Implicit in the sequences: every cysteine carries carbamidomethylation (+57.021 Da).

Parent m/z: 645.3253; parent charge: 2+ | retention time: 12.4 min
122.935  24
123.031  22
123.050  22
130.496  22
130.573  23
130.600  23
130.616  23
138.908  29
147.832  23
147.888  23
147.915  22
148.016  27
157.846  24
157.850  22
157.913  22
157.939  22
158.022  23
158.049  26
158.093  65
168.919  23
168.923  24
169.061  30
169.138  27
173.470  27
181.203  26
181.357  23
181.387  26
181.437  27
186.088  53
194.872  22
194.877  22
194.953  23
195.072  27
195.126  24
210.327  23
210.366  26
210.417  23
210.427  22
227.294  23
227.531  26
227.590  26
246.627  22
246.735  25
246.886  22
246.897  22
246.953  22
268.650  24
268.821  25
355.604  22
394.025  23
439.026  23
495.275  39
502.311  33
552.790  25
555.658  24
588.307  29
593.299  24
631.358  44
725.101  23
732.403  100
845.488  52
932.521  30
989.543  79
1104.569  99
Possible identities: {"NADGSLTEAQKR": "very high"}
Formula: C51H88N18O21
Error: -0.8 ppm
Explained intensity: 36%
Precursor neutral mass: 1288.636 Da
Order not fixed by the main ion series: A9-R12
Peak identities: y6 = 732.403; y10 = 1104.569; y9 = 989.543; a2 = 158.093; b2 = 186.088; y7 = 845.488; y5 = 631.358; y9(2+) = 495.275; y4 = 502.311; y8 = 932.521; b2-NH3 = 169.061; y11(2+) = 588.307; y10(2+) = 552.790

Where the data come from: In terms of species, the sample is from Candidatus Kuenenia stuttgartensis. Conditions of this sample: run type: fraction series; strain: CSTR1; material: cell extract; extract: size exclusion fraction F18 (0.5 mL); fraction: F18. The protease used was trypsin. Acquisition: HCD on Orbitrap Fusion.